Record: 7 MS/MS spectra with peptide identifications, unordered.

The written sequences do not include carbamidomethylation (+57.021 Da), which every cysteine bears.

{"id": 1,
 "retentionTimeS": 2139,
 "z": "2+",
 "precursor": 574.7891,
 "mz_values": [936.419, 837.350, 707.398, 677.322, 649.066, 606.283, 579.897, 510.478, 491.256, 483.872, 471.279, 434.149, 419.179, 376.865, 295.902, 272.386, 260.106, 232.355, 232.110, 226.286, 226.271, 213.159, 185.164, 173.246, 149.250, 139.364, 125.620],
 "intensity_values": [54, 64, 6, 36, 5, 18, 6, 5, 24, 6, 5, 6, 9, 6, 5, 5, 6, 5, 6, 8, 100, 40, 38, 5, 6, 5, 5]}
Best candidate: VLVCADGATSR
Est. probability: 99%
Marked peaks: a2+ at 185.164 | b2+ at 213.159 | int VC-CO at 232.110 | int VC at 260.106 | y8++ at 419.179 | y5+ at 491.256 | y6+ at 606.283 | y7+ at 677.322 | y8+ at 837.350 | y9+ at 936.419

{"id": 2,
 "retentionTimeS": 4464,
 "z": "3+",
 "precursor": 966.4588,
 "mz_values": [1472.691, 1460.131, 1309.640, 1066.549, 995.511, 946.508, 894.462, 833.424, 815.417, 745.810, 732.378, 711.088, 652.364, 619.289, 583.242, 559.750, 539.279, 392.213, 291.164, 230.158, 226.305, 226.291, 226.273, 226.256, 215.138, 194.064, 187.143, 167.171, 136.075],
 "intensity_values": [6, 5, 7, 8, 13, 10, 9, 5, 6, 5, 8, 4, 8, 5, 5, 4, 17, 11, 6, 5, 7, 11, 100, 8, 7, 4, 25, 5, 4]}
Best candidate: TIPAHNQAITCM[Oxidation]AYDQATNQLFTGSK
Est. probability: 90%
Marked peaks: imm. Y at 136.075 | a2+ at 187.143 | b2+ at 215.138 | y3+ at 291.164 | y4+ at 392.213 | y5+ at 539.279 | int PAHNQA at 619.289 | y6+ at 652.364 | b8-H2O+ at 815.417 | b8+ at 833.424 | y8+ at 894.462 | b9+ at 946.508 | y9+ at 995.511 | y10+ at 1066.549 | y12+ at 1309.640 | y13+ at 1472.691

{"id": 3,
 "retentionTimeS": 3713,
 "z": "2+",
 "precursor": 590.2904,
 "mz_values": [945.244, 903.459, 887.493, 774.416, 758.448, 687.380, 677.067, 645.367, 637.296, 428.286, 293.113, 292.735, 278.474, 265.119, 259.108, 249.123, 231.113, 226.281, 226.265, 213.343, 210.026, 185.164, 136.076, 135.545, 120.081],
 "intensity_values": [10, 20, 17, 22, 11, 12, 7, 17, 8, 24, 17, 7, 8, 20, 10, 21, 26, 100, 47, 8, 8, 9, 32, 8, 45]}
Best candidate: EFESVCPALK
Est. probability: 90%
Marked peaks: imm. F at 120.081 | a2+ at 249.123 | b2-H2O+ at 259.108 | y4+ at 428.286 | y6+ at 687.380 | y7+ at 774.416 | y8+ at 903.459

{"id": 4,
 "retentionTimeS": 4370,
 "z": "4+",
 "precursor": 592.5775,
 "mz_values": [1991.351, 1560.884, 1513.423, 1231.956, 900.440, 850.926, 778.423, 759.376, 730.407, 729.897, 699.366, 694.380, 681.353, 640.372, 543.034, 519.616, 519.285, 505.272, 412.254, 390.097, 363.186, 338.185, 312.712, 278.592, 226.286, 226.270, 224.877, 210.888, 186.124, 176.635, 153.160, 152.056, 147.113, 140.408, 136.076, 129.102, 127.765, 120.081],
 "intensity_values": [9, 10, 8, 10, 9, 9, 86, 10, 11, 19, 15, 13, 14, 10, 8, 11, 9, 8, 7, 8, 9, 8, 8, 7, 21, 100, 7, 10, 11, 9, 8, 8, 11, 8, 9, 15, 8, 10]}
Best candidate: ESLGVNVLPASSRPAGSVVIASEK
Est. probability: 90%
Marked peaks: y1-H2O+ at 129.102 | y1+ at 147.113 | y3+ at 363.186 | y16+++ at 519.285 | y16+++ iso1 at 519.616 | b7-H2O+ at 681.353 | y14++ at 694.380 | b7+ at 699.366 | y15++ at 729.897 | y16++ at 778.423

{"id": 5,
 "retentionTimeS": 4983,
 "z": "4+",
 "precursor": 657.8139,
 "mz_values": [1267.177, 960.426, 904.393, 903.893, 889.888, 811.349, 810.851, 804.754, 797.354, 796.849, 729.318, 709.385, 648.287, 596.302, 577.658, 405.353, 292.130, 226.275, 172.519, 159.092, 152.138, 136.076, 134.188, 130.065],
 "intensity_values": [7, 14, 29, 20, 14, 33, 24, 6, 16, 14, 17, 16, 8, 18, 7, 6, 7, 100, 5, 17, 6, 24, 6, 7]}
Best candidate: TSEYRDREEQYYWILSAYQK
Est. probability: 90%
Marked peaks: imm. Y at 136.076 | imm. W at 159.092 | y5+ at 596.302 | y6+ at 709.385 | b11++ at 729.318 | b12++ at 810.851 | b12++ iso1 at 811.349 | b13++ at 903.893 | b13++ iso1 at 904.393 | b14++ at 960.426

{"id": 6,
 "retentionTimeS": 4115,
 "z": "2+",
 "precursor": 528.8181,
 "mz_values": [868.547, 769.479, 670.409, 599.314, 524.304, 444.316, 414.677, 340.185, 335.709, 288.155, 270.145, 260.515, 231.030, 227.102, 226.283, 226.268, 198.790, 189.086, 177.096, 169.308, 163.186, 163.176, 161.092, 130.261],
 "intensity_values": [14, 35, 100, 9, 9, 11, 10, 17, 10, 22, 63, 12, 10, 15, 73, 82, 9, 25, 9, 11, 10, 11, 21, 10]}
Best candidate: STVVPELLAK
Est. probability: 90%
Marked peaks: a2+ at 161.092 | b2+ at 189.086 | int PE at 227.102 | b3-H2O+ at 270.145 | b3+ at 288.155 | y6++ at 335.709 | int PEL at 340.185 | y4+ at 444.316 | int PELLA at 524.304 | y6+ at 670.409 | y7+ at 769.479 | y8+ at 868.547

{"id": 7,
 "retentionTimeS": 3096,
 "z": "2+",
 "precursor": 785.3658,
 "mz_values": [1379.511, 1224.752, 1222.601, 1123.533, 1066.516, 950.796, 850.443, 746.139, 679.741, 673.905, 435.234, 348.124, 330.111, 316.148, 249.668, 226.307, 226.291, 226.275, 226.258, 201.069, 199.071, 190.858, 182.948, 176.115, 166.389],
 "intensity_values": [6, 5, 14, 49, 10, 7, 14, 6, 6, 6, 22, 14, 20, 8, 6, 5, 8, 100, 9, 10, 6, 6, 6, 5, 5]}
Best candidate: MSEVGSESTQVPYR
Est. probability: 90%
Marked peaks: b2-H2O+ at 201.069 | int SEV at 316.148 | b3-H2O+ at 330.111 | b3+ at 348.124 | y3+ at 435.234 | y7+ at 850.443 | y9+ at 1066.516 | y10+ at 1123.533 | y11+ at 1222.601

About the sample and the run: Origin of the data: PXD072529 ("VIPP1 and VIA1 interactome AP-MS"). Species in the dataset: Synechocystis sp. PCC 6803 and Chlamydomonas reinhardtii. Digestion: trypsin. How were the ions fragmented? By HCD.